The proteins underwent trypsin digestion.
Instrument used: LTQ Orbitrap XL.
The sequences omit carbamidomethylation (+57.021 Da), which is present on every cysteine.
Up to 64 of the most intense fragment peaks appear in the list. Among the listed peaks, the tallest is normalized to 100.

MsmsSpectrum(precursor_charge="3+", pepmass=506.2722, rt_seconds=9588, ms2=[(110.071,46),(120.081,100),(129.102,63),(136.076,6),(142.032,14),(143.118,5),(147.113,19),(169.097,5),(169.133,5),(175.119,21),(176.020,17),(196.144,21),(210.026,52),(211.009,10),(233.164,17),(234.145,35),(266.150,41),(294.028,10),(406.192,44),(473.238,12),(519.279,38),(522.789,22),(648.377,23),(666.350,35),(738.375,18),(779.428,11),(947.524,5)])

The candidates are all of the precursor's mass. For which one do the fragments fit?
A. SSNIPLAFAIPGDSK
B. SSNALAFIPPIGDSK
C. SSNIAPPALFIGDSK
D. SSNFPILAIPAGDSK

C

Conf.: 0.99
Annotated peaks: {"120.081": "F immonium", "129.102": "y1-H2O", "406.192": "y4", "266.150": "internal-APP", "519.279": "y5", "666.350": "y6", "234.145": "y2", "522.789": "y10 2+", "147.113": "y1", "738.375": "b8", "473.238": "b5", "779.428": "y7", "169.097": "internal-AP", "947.524": "y9"}